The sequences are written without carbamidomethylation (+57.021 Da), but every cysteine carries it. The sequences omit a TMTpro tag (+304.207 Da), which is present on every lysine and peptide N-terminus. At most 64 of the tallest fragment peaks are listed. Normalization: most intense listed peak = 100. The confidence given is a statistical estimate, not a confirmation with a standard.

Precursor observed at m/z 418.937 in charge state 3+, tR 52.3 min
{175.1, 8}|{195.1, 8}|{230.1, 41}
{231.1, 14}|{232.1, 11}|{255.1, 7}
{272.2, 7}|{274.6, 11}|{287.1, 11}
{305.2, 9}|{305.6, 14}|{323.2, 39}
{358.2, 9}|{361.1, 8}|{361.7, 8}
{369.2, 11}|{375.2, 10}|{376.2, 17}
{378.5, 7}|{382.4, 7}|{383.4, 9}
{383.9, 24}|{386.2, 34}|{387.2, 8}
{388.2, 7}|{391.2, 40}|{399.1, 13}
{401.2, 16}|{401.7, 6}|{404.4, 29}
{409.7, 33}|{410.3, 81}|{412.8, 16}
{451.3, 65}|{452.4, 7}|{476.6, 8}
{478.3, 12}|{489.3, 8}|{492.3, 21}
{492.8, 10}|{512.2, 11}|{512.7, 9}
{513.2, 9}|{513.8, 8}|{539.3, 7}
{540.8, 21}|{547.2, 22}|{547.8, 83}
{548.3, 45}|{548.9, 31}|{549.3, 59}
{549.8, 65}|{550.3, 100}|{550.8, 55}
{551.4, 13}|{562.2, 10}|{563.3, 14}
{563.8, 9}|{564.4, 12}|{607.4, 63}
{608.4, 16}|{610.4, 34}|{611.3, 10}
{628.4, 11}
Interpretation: ALRPQLPR (90%)
Mods: only the fixed ones
Chemical formula: C50[13C]7H100N16[15N]2O13
Share of listed intensity explained: 16%
Bond coverage: 5 of 7
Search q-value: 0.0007
Protein match: Putative secreted protein (KY5_2480, A0A291Q7H2)
Protein positions: 227-234
Peak assignments: y1 (175.1) | y2-NH3 (255.1) | y2 (272.2) | y5++ (305.6) | b3++ (323.2) | b1 (376.2) | y6++ (383.9) | b2 (489.3) | b6++ (492.3) | b7++ (540.8) | y5 (610.4) | y5 isotope (611.3) | b3-NH3 (628.4)

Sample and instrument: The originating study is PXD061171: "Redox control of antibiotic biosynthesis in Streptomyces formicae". Sampled organism(s): Streptomyces formicae. Recorded for this sample: material: whole-cell biomass; medium: SFM agar; time: 5 days growth. Digestion: trypsin. Note that the data were acquired on Orbitrap Eclipse with CID fragmentation. Fragment masses are of low resolution, good to about 0.5 m/z.